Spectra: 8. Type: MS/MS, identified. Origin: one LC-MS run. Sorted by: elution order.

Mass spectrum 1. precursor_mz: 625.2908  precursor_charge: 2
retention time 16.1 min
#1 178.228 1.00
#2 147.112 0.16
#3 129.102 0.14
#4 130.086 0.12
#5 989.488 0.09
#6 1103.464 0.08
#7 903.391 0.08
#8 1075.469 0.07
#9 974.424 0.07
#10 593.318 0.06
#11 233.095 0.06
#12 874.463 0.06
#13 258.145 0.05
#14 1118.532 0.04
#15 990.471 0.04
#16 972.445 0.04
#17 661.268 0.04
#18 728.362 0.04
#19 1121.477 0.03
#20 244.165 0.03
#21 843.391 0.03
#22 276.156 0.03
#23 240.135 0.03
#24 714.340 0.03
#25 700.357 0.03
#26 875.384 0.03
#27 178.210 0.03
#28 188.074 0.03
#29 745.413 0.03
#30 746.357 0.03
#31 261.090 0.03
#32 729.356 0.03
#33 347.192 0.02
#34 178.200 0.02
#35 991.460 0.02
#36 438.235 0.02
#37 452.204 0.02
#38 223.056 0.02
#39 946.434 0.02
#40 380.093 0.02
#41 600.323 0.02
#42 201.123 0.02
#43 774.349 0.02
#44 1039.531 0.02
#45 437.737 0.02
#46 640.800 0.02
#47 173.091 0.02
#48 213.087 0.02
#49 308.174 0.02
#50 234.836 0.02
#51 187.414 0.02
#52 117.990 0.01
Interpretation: MEDERIEAEK 0.99
PTMs: none
Error: +1.1 ppm
Cleavages seen: 9 of 9
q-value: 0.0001
Observed mass: 1248.567 Da
Interpreted peaks: 129.102: y1-H2O, 130.086: y1-NH3, 147.112: y1, 233.095: a2, 258.145: y2-H2O, 261.090: b2, 276.156: y2, 347.192: y3, 437.737: y7++, 452.204: b7++, 661.268: b5, 745.413: y6, 774.349: b6, 874.463: y7, 903.391: b7, 946.434: a8, 974.424: b8, 989.488: y8, 1075.469: a9, 1103.464: b9, 1118.532: y9

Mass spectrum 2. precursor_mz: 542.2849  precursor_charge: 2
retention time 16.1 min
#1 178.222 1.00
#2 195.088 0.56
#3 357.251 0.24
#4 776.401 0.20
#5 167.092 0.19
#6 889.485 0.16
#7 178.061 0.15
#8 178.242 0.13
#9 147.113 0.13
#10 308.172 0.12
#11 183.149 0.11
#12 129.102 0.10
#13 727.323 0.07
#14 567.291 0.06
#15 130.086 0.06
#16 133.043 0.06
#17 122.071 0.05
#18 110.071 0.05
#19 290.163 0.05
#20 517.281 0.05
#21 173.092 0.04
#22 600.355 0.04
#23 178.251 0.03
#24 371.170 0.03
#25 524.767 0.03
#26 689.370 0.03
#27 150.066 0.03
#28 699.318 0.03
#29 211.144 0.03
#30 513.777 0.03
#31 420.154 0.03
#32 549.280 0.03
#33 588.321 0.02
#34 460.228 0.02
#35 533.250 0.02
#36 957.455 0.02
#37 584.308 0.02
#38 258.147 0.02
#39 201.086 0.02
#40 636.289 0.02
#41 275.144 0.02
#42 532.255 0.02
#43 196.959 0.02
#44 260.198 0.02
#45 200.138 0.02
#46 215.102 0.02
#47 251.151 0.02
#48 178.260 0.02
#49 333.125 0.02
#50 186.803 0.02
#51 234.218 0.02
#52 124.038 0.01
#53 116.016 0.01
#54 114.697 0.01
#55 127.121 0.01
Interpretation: GHLSTAC[+57.0215]PIK 0.99
PTMs: carbamidomethylation on C7
Error: +0.9 ppm
Cleavages seen: 9 of 9
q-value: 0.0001
Observed mass: 1082.555 Da
Interpreted peaks: 110.071: immonium H, 129.102: y1-H2O, 130.086: y1-NH3, 133.043: immonium C(cam), 147.113: y1, 167.092: a2, 173.092: internal-TA, 183.149: internal-PI-CO, 195.088: b2, 211.144: internal-PI, 251.151: internal-HL, 260.198: y2, 275.144: b6-H2O++, 290.163: b3-H2O, 308.172: b3, 333.125: internal-TAC[+57.0215], 357.251: y3, 420.154: internal-STAC[+57.0215], 460.228: b9-H2O++, 513.777: y9++, 517.281: y4, 549.280: b6-H2O, 567.291: b6, 588.321: y5, 689.370: y6, 727.323: b7, 776.401: y7, 889.485: y8

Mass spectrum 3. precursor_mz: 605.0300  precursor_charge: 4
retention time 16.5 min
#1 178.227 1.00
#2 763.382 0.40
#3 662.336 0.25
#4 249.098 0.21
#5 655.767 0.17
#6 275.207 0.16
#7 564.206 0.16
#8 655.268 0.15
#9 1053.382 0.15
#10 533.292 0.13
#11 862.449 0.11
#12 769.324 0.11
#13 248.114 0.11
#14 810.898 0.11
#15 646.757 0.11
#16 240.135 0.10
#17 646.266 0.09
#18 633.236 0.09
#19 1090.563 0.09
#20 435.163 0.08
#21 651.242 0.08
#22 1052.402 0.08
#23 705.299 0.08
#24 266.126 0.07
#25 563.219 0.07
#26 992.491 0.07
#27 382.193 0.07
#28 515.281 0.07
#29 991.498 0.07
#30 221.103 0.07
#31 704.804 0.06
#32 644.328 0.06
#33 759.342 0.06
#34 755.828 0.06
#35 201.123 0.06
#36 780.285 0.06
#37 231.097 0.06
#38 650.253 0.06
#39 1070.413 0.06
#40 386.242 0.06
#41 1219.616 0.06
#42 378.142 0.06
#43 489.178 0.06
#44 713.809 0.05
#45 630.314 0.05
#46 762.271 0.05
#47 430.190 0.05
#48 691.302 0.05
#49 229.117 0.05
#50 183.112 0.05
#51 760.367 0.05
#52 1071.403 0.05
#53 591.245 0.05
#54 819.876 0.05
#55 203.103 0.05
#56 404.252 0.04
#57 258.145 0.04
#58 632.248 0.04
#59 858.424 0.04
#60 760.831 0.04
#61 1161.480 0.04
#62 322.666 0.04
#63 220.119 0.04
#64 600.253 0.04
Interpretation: QHEGESETGDKEVEVTEEEKK 0.99
PTMs: none
Error: +1.3 ppm
Cleavages seen: 13 of 20
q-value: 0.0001
Observed mass: 2416.091 Da
Interpreted peaks: 183.112: internal-VT-H2O, 201.123: internal-VT, 203.103: internal-ET-CO, 229.117: internal-EV, 231.097: internal-ET, 248.114: b2-H2O, 249.098: b2-NH3, 258.145: y4-H2O++, 266.126: b2, 275.207: y2, 322.666: y5-H2O++, 378.142: b3-NH3, 382.193: y6++, 386.242: y3-H2O, 404.252: y3, 430.190: internal-GDKE, 435.163: b4-NH3, 515.281: y4-H2O, 533.292: y4, 563.219: b5-H2O, 564.206: b5-NH3, 591.245: b11-NH3++, 644.328: y5-H2O, 650.253: b6-H2O, 651.242: b6-NH3, 655.268: b12-H2O++, 655.767: b12-NH3++, 662.336: y5, 704.804: b13-H2O++, 705.299: b13-NH3++, 713.809: b13++, 760.367: y13++, 763.382: y6, 769.324: b14-H2O++, 780.285: b7-NH3, 810.898: y14++, 862.449: y7, 991.498: y8, 1052.402: b10-H2O, 1053.382: b10-NH3, 1070.413: b10, 1090.563: y9, 1219.616: y10

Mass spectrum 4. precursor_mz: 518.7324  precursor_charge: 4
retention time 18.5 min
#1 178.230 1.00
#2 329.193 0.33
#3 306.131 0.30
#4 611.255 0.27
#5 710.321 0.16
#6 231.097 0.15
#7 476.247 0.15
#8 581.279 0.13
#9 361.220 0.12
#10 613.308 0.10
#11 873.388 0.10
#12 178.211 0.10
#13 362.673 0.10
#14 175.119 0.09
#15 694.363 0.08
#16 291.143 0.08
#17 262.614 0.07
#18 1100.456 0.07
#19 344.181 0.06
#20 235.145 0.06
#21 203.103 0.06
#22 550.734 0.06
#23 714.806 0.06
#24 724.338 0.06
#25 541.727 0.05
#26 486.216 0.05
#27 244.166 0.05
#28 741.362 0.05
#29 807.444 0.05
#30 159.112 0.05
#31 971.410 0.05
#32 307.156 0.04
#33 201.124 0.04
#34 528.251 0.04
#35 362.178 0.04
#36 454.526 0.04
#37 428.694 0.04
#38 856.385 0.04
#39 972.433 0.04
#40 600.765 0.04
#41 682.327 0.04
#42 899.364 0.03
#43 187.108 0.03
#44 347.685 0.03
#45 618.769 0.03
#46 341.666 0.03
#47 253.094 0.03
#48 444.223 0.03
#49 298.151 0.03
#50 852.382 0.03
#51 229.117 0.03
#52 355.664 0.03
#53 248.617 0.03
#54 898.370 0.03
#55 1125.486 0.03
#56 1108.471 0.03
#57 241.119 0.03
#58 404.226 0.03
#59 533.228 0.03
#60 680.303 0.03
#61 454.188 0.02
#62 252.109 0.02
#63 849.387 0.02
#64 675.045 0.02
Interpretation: SHRDDVYVEDDQHDSVR 0.99
PTMs: none
Error: +0.7 ppm
Cleavages seen: 12 of 16
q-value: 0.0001
Observed mass: 2070.900 Da
Interpreted peaks: 175.119: y1, 248.617: b4++, 298.151: y5-H2O++, 306.131: b5++, 307.156: y5++, 355.664: b6++, 361.220: y3, 362.178: y6-H2O++, 362.673: y6-NH3++, 428.694: y7++, 476.247: y4, 486.216: y8++, 541.727: y9-H2O++, 550.734: y9++, 611.255: b5, 613.308: y5, 682.327: a6, 710.321: b6, 724.338: y6-NH3, 741.362: y6, 856.385: y7, 873.388: b7, 971.410: y8, 1100.456: y9

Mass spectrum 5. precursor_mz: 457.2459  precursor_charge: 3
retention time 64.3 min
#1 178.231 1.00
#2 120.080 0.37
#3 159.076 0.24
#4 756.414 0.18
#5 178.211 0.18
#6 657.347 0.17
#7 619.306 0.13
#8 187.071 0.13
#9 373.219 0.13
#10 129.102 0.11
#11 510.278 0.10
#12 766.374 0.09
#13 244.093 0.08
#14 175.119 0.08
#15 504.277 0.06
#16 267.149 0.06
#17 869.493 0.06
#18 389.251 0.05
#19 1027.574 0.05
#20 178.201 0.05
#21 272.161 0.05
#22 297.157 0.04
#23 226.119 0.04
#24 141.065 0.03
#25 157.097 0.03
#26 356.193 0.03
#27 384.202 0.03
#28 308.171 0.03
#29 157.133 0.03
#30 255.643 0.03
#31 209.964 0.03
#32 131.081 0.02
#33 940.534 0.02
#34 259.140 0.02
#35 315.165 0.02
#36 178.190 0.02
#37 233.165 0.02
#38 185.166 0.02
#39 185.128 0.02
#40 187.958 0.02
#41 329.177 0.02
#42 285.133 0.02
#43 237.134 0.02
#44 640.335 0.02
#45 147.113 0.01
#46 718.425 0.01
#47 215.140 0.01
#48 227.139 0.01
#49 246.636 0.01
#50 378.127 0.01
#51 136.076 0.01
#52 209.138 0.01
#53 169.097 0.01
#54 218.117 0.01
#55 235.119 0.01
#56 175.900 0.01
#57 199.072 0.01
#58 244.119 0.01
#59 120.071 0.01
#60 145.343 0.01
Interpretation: DAGVSAIVFHPTR 0.99
PTMs: none
Error: +0.6 ppm
Cleavages seen: 10 of 12
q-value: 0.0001
Observed mass: 1368.716 Da
Interpreted peaks: 120.080: immonium F, 129.102: internal-GV-CO, 157.097: internal-GV, 157.133: internal-AI-CO, 159.076: a2, 175.119: y1, 185.128: internal-AI, 187.071: b2, 235.119: internal-HP, 244.093: b3, 246.636: y4-H2O++, 255.643: y4++, 259.140: y2-NH3, 272.161: internal-SAI, 285.133: internal-FH, 315.165: internal-AGVS, 329.177: y5++, 356.193: y3-NH3, 373.219: y3, 384.202: internal-VFH, 510.278: y4, 657.347: y5, 756.414: y6, 869.493: y7, 940.534: y8, 1027.574: y9

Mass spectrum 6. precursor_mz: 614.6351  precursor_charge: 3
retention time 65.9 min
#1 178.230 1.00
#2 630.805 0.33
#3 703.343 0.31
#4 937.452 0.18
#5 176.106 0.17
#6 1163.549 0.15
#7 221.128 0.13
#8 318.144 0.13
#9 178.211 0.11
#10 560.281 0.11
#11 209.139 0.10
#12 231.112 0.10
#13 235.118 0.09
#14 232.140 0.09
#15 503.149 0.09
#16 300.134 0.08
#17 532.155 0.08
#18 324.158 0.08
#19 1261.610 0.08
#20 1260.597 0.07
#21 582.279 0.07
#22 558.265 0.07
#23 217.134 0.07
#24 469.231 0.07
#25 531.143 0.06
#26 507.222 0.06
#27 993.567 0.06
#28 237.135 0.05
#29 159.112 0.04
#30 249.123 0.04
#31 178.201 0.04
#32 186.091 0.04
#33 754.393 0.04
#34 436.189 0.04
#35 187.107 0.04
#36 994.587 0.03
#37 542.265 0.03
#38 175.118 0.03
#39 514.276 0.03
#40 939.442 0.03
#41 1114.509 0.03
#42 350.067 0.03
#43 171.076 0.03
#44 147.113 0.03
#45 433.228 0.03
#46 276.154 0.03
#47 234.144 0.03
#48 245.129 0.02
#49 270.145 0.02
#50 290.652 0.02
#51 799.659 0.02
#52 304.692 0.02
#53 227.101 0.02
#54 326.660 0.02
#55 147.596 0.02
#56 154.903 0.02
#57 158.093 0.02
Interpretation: FTSVFPPEPHPVAC[+57.0215]EK 0.99
PTMs: carbamidomethylation on C14
Error: +0.9 ppm
Cleavages seen: 9 of 15
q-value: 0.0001
Observed mass: 1840.883 Da
Interpreted peaks: 147.113: y1, 221.128: a2, 231.112: b2-H2O, 249.123: b2, 276.154: y2, 318.144: b3-H2O, 324.158: internal-PPE, 436.189: y3, 469.231: y8++, 507.222: y4, 558.265: internal-PPEPH, 582.279: y10++, 630.805: y11++, 703.343: y6, 937.452: y8, 1163.549: y10, 1260.597: y11, 1261.610: y11 iso1

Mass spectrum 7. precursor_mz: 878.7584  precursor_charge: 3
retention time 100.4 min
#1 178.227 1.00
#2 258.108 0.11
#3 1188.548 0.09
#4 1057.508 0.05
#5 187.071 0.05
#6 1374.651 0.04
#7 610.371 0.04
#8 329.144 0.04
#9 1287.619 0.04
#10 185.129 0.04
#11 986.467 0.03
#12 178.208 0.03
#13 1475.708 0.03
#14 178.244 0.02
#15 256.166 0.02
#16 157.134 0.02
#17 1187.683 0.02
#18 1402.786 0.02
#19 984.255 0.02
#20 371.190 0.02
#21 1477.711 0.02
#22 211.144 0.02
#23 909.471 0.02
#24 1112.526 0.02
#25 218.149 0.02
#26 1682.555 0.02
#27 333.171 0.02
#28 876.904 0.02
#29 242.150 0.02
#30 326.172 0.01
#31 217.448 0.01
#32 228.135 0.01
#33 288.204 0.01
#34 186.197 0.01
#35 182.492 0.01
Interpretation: GEAIAVGIAEM[+15.9949]TTSVMATC[+57.0215]DHGVVAK 0.90
PTMs: oxidation on M11 and carbamidomethylation on C19
Error: +1.3 ppm
Cleavages seen: 11 of 25
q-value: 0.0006
Observed mass: 2633.253 Da
Interpreted peaks: 187.071: b2, 218.149: y2, 228.135: internal-AVG, 242.150: internal-GIA, 256.166: internal-AIA, 258.108: b3, 371.190: b4, 610.371: y6, 986.467: y9, 1057.508: y10, 1188.548: y11, 1287.619: y12, 1374.651: y13, 1475.708: y14

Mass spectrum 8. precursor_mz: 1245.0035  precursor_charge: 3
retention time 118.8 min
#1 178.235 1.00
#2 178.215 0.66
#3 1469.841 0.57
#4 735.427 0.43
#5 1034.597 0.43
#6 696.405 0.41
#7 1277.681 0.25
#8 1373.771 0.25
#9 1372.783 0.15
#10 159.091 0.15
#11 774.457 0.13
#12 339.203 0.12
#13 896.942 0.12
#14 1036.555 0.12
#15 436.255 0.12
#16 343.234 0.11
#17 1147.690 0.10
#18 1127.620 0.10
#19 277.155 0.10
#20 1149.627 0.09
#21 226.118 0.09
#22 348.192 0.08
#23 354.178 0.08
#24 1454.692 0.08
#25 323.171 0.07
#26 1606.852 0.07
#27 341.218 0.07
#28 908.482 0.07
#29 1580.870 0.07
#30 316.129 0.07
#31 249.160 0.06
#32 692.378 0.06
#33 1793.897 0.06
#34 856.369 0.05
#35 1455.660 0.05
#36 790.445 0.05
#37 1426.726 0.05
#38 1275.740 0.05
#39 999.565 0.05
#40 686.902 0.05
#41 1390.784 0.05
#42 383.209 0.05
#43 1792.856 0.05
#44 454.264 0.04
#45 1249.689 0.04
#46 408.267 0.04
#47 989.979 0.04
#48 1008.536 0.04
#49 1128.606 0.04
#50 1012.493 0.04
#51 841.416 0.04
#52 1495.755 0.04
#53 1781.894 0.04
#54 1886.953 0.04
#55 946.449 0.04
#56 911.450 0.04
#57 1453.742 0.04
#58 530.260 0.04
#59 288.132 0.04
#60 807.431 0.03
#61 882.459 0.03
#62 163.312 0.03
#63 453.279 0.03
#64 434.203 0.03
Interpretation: LTWEQSELPVSRPEEIQIQPPQLPLQPQQPVK 0.90
PTMs: none
Error: +0.0 ppm
Cleavages seen: 10 of 31
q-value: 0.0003
Observed mass: 3731.989 Da
Interpreted peaks: 159.091: immonium W, 226.118: internal-QP, 288.132: internal-TW, 316.129: internal-WE, 323.171: internal-QPP, 339.203: internal-IQP, 343.234: y3, 354.178: internal-QPQ, 383.209: b3-H2O, 436.255: internal-IQPP, 453.279: y4-H2O, 454.264: y4-NH3, 530.260: b4, 686.902: y12++, 696.405: y6, 735.427: y13++, 807.431: y7-NH3, 1034.597: y9, 1147.690: y10, 1275.740: y11, 1372.783: y12, 1373.771: y24++, 1426.726: b12, 1469.841: y13, 1580.870: y14-NH3

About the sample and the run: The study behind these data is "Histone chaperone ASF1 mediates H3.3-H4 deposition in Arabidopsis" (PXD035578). Source organism: Arabidopsis thaliana. Recorded for this sample: strain: Col-0; method: IP-MS, 140 min gradient, Orbitrap. Protease: trypsin. For these spectra the fragmentation method was HCD.